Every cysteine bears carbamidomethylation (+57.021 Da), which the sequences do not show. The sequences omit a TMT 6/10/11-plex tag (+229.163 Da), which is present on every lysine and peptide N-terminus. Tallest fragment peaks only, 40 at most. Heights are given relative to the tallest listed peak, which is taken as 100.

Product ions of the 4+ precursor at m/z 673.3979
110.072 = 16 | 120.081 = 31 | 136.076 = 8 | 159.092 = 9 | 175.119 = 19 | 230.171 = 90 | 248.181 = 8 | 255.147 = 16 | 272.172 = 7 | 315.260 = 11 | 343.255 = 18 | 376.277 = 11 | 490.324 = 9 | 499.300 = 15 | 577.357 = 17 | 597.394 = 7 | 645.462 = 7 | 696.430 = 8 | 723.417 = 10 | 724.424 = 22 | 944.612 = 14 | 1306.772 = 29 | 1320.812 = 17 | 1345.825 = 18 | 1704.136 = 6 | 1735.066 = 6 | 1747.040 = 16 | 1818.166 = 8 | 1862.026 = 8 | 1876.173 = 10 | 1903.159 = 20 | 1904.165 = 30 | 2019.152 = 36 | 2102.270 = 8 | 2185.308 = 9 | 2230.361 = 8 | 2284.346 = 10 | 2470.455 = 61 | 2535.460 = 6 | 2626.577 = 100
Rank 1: LFSFPAAKPKEPTM(+15.99)VAPR (99%)
Molecular formula: C117[13C]12H207N26[15N]3O30S | Share of listed intensity explained: 52% | Backbone bonds with an ion: 9 of 17 | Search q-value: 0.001 | Taxon: Homo sapiens | Neutral mass: 2689.562 Da | Order taken from the database: P5-K8, P9-E11, P12-T13, M14-A16
Fragment annotation:
- y1 +R, 175.12
- y2 +P, 272.17
- b1 +L, 343.26
- b2 +F, 490.32
- b3 +S, 577.36
- b4 +F, 724.42
- b8, 1320.81
- b11 +PKE, 1904.17
- b13 +PT, 2102.27
- y2-NH3, 255.15
- y7-CH4SO, 723.42
- y10-CH4SO, 1306.77
- y12-CH4SO, 1735.07
- y14-CH4SO, 1903.16
- b14-CH4SO, 2185.31
- a1, 315.26
- a4, 696.43
- a11, 1876.17
- internal PAAK, 597.39
- imm. F, 120.08
- cleaved tag, 230.17

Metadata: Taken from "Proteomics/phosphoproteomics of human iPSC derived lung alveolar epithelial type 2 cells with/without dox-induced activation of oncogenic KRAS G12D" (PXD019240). In terms of species, the sample is from Homo sapiens. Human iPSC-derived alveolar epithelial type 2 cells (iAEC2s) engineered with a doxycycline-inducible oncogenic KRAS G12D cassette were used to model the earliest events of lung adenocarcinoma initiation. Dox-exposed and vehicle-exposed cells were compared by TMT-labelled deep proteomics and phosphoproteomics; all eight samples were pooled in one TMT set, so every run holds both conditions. Sample conditions: strain: iPSC line with NKX2-1 GFP and SFTPC tdTomato reporters; material: iPSC-derived alveolar epithelial type 2 cells; genotype: doxycycline-inducible KRAS G12D in AAVS1; extract: whole proteome; tmt mix: doxycycline vs vehicle. Proteins were proteolysed with trypsin. Acquisition instrument: Q Exactive HF-X. Fragment m/z values are singly charged equivalents where a charge could be assigned, and as recorded otherwise.